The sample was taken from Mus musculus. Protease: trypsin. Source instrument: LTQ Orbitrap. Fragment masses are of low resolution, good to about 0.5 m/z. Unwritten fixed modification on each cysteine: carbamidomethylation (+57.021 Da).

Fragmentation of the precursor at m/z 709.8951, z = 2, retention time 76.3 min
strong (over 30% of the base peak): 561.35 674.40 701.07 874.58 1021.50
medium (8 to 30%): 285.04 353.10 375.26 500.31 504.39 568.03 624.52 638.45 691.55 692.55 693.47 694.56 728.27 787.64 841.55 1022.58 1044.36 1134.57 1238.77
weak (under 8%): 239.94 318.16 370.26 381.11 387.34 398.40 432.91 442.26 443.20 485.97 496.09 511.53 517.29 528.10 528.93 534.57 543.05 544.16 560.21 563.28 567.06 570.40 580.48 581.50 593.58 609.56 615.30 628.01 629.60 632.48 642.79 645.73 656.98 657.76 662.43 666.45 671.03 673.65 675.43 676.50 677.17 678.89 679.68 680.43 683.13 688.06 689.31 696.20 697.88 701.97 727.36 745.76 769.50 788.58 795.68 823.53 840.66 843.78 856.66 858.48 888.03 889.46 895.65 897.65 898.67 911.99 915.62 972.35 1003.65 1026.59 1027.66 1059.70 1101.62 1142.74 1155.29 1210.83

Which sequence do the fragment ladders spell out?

The precursor m/z of 709.8951 at charge 2+ translates to a neutral mass of 1417.776 Da.

y series, reading in from the C-terminus, initial value water plus a proton (19.018):
y2 318.16: +299.14 = a gap that could be L/I + W
y3 375.26: +57.10 = G
y4 504.39: +129.13 = E
y5 561.35: +56.96 = G
y6 674.40: +113.05 = L/I
y7 787.64: +113.24 = L/I
y8 874.58: +86.94 = S
y9 1021.50: +146.92 = F
y10 1134.57: +113.07 = L/I
Gap between the last y ion and the whole peptide (MH+): 284.21 = a gap that could be F + H, or H + M(+15.99), or K/Q + R

b series (read from the N-terminus; start 1.007, a proton):
b? 285.04: +284.03 = a gap that could be F + H, or H + M(+15.99), or K/Q + R
b? 398.40: +113.36 = L/I
b? 632.48: +234.08 = a gap that could be A + Y, or F + S, or H + P, or M(+15.99) + S
b? 858.48: +226.00 = a gap that could be E + P, or L/I + L/I
b? 915.62: +57.14 = G
b? 1044.36: +128.74 = E
b? 1101.62: +57.26 = G
b? 1238.77: +137.15 = H
Last b -> MH+ - H2O (whole peptide): 162.00 = a gap, not read here

These steps get as far as [gap 284.03]LFSLLGEGH[gap 162.00], leaving the gaps open. Read L as L or I.

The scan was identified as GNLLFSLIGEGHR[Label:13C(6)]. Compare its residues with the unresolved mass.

GNL weighs 284.148, for the gap of 284.03.
R[Label:13C(6)] weighs 162.121, for the gap of 162.00.
Peptide mass: 1417.777 Da (calculated).

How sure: confident
Peaks accounted for:
285.04  b3
318.16  y2
370.26  a4
375.26  y3
398.40  b4
504.39  y4
517.29  a5
561.35  y5
568.03  y10^2
624.52  y11^2
632.48  b6
674.40  y6
675.43  y6+i
701.07  prec-H2O^2
727.36  b7-H2O
728.27  b7-NH3
769.50  y7-H2O
787.64  y7
788.58  y7+i
841.55  b8-NH3
858.48  b8
874.58  y8
897.65  b9-H2O
915.62  b9
1003.65  y9-H2O
1021.50  y9
1022.58  y9+i
1026.59  b10-H2O
1027.66  b10-NH3
1044.36  b10
1101.62  b11
1134.57  y10
1238.77  b12